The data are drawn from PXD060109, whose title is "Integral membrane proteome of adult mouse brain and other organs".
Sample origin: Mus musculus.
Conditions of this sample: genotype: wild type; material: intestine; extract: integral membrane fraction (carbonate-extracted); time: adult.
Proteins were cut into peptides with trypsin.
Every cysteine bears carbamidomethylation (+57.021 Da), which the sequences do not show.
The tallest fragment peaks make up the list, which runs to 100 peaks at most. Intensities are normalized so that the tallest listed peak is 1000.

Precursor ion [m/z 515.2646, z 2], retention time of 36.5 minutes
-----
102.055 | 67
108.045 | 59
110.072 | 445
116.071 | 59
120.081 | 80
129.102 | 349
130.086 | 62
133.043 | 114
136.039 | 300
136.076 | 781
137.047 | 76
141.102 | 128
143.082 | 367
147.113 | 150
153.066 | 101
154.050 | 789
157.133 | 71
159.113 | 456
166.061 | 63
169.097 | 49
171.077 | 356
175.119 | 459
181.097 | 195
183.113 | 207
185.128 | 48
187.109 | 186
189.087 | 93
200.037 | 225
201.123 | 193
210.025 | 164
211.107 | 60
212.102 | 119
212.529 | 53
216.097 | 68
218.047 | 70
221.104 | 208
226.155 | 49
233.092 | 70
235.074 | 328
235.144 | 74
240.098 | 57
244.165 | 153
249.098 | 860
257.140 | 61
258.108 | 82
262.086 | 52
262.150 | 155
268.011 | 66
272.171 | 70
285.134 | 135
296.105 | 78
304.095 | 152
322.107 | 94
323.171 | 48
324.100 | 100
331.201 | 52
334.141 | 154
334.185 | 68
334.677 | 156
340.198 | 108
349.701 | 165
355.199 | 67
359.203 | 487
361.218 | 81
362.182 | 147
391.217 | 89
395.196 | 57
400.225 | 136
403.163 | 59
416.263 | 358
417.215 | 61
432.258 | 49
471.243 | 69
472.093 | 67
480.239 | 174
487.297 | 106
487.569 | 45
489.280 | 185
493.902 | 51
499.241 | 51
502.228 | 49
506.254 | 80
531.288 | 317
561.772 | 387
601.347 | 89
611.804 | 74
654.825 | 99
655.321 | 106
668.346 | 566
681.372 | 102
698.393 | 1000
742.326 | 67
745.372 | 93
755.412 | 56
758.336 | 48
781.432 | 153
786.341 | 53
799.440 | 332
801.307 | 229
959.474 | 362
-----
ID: (pyro)-QHIHDGALR 0.99
Chemical formula: C44H68N16O13
Backbone bonds with an ion: 6 of 8
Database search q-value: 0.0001
Observed mass: 1028.515 Da
Stretches of unproven order: Q1-H2, G6-A7
Peak identities: imm. H 110.072, y1 175.119, a2 221.104, b2 249.098, y5-H2O²⁺ 257.140, a3 334.185, y6²⁺ 334.677, b3 362.182, y7²⁺ 391.217, y4 416.263, a4 471.243, b4 499.241, y5 531.288, y6 668.346, b7 742.326, y7 781.432
Probable co-eluting peptide: SM(ox)SVYCTPNKPSR, charge 3, m/z 514.91; its peaks: b2 235.074, y2 262.150, b3 322.107, y3 359.203, y4 487.297, y6 698.393, y7 799.440, y8 959.474